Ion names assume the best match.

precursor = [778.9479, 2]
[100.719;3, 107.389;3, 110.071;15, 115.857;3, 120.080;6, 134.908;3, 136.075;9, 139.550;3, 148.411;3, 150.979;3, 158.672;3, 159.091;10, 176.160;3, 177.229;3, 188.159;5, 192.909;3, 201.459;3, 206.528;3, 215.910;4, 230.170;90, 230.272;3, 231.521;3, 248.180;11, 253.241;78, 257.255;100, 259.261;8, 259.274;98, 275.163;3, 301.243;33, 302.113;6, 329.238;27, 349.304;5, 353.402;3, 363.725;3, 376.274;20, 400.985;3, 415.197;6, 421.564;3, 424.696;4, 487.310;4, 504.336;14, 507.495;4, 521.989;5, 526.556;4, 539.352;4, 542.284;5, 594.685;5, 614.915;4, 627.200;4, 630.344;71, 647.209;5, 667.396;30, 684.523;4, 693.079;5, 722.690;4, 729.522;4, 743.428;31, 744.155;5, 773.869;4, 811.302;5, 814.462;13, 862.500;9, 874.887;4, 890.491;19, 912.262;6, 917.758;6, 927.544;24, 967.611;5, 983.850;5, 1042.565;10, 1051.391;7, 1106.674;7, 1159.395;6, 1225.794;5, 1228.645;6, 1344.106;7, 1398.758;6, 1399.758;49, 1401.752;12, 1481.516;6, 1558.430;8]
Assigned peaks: [(230.17, "tag ion"), (630.34, "b3"), (301.24, "a1"), (743.43, "b4"), (667.40, "y3"), (329.24, "b1"), (927.54, "y5"), (376.27, "y1"), (890.49, "b5"), (504.34, "y2"), (814.46, "y4"), (1042.57, "y6"), (159.09, "immonium W"), (862.50, "a5"), (136.08, "immonium Y"), (120.08, "immonium F"), (415.20, "int WDL"), (1228.65, "y7"), (487.31, "y2-NH3")]
Possible peptides:
  [+229.1629]-VWDLFYQK[+229.1629]	0.99
Calculated mass: 1555.8804 Da; Precursor error: +0.5 ppm; Protein's organism: Mytilus galloprovincialis

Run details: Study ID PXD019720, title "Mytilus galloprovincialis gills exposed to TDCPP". The sample material stems from Mytilus galloprovincialis. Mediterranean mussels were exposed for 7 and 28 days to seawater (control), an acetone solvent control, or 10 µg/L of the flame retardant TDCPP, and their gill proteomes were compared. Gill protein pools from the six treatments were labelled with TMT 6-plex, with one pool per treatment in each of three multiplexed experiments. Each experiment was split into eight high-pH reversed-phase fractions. Sample conditions: run type: fraction series; material: gills; mixed conditions: control, solvent control (acetone) and TDCPP 10 µg/L at 7 and 28 days; extract: high pH reversed-phase peptide fraction; fraction: fraction 8. Peptides were produced with trypsin as the protease. Spectrometer: LTQ Orbitrap Elite.